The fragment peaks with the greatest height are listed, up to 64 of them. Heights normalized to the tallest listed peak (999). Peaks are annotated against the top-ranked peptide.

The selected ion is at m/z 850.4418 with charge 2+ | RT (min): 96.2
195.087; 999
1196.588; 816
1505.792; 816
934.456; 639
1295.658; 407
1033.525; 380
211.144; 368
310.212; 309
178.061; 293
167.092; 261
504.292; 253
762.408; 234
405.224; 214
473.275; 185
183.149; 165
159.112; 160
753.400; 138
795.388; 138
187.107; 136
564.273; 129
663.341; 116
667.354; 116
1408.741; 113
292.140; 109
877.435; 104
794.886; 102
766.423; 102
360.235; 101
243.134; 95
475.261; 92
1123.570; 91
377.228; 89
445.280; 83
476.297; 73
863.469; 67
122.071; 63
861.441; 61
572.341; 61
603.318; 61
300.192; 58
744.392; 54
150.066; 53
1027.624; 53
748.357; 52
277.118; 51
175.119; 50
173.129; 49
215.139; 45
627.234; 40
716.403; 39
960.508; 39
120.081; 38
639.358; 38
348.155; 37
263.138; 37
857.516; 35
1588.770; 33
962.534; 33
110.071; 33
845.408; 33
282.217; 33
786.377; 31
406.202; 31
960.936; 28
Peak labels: [(175.12, "y1"), (406.20, "y4"), (564.27, "y6"), (663.34, "y7"), (762.41, "y8"), (877.44, "y9"), (934.46, "y10"), (1033.53, "y11"), (1196.59, "y12"), (1295.66, "y13"), (1408.74, "y14"), (1505.79, "y15"), (753.40, "y15 2+"), (195.09, "b2"), (292.14, "b3"), (405.22, "b4"), (504.29, "b5"), (667.35, "b6"), (766.42, "b7"), (744.39, "y8-H2O"), (167.09, "a2"), (377.23, "a4"), (476.30, "a5"), (639.36, "a6"), (183.15, "internal-PL-CO"), (211.14, "internal-PL"), (263.14, "internal-VY"), (310.21, "internal-PLV"), (473.28, "internal-PLVY"), (572.34, "internal-PLVYV"), (110.07, "imm(H)")]
Candidate sequences:
1. GHPLVYVGDVVGTGSSR (0.99)
Chemical formula: C74H118N22O24 | Cleavages seen: 12 of 16 | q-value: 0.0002 | Precursor neutral mass: 1698.869 Da | Order not fixed by the main ion series: G1-H2, G12-T13, G14-S16
Probably co-isolated: FEAEVYVLSKDEGGR (2+, m/z 849.92): b2 277.12, b3 348.16, y7 748.36, y8 861.44, y9 960.51, y10 1123.57

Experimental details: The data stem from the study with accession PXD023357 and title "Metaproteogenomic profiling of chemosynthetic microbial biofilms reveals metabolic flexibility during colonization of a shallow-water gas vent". The sample: organism: microbial mat metagenome (Epsilon- and Gammaproteobacteria); material: filamentous microbial biofilm; setting: shallow-water marine gas vent, about 3 m depth; extract: total protein, Laemmli buffer and urea, in-gel trypsin digest; method: label-free nanoLC-MS/MS, C18, Q Exactive HF, data-dependent acquisition. The protease here was trypsin.